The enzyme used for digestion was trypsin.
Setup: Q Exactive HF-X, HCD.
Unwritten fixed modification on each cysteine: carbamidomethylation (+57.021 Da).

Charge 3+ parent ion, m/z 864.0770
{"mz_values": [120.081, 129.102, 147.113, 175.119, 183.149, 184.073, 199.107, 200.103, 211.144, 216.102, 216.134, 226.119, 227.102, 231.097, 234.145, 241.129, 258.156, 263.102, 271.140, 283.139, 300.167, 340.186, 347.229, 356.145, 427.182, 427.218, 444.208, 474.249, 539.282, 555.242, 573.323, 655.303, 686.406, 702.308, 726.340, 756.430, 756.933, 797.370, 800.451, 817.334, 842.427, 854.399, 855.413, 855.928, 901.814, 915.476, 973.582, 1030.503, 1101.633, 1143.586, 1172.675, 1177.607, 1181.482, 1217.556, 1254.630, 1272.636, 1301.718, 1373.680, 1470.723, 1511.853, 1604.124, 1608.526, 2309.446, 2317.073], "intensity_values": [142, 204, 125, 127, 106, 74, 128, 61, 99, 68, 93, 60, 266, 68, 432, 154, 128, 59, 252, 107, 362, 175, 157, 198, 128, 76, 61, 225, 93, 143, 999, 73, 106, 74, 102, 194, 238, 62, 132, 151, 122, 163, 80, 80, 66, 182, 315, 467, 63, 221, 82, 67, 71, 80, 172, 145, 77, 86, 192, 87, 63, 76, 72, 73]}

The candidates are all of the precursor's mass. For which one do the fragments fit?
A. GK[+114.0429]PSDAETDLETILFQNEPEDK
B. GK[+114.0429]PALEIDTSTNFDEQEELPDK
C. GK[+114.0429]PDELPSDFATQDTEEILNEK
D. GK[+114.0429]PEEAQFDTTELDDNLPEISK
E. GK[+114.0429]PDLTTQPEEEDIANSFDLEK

D, peptide GK[+114.0429]PEEAQFDTTELDDNLPEISK. Series b and y, matched ions: 2 for A, 2 for B, 2 for C, 15 for D and 2 for E.

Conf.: confident
Marked peaks: 147.113 [y1 +K], 234.145 [y2 +S], 347.229 [y3 +I], 573.323 [y5 +PE], 686.406 [y6 +L], 800.451 [y7 +N], 915.476 [y8 +D], 1030.503 [y9 +D], 1143.586 [y10 +L], 1272.636 [y11 +E], 1373.680 [y12 +T], 300.167 [b2 +GK[+114.0429]], 655.303 [b5 +PEE], 726.340 [b6 +A], 854.399 [b7 +Q], 129.102 [y1-H2O], 216.134 [y2-H2O], 1254.630 [y11-H2O], 283.139 [b2-NH3], 183.149 [internal-LP-CO], 199.107 [internal-PE-CO], 200.103 [internal-AQ], 211.144 [internal-LP], 227.102 [internal-PE], 231.097 [internal-TE], 263.102 [internal-FD], 340.186 [internal-LPE], 356.145 [internal-PEE], 427.182 [internal-PEEA], 427.218 [internal-PEIS], 555.242 [internal-PEEAQ], 702.308 [internal-PEEAQF], 120.081 [imm F]